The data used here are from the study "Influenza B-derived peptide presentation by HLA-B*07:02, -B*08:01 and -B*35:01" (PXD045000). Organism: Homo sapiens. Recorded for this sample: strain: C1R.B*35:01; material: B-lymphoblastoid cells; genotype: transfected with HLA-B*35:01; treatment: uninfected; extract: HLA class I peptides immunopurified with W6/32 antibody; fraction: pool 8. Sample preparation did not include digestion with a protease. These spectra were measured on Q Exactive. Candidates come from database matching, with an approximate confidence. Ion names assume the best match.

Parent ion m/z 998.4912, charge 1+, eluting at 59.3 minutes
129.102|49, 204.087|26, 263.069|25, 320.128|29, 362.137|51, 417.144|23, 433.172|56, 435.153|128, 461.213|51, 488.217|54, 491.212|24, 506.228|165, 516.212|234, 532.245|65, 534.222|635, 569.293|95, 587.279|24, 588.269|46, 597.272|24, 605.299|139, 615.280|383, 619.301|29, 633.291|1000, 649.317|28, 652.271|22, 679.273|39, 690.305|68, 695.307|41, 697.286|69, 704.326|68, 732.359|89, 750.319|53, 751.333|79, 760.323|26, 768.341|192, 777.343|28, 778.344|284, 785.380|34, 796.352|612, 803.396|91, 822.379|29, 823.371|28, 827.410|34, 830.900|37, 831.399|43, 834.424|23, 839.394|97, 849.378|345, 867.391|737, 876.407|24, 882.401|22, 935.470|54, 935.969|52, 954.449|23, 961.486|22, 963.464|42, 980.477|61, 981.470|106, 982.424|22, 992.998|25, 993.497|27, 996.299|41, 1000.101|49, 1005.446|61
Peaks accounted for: b3 +TAM[+15.9949] = 320.13 | b4 +D = 435.15 | b5 +V = 534.22 | b6 +V = 633.29 | b7 +Y = 796.35 | b8 +A = 867.39 | b4-H2O = 417.14 | b5-H2O = 516.21 | b6-CH4SO = 569.29 | b6-H2O = 615.28 | b7-CH4SO = 732.36 | b7-H2O = 778.34 | b8-CH4SO = 803.40 | b8-H2O = 849.38 | a5 = 506.23 | a6 = 605.30 | a8 = 839.39 | p-H2O = 980.48 | int. M[+15.9949]D = 263.07 | int. M[+15.9949]DV = 362.14 | int. AM[+15.9949]DV = 433.17
Candidates, best first:
  TAM[+15.9949]DVVYAL, probability 99%
PTMs: oxidation on M3
Molecular formula: C44H71N9O15S
Precursor mass error: +4.9 ppm
Intensity explained: 74%
Bond coverage: 6 of 8
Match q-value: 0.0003
Species: Homo sapiens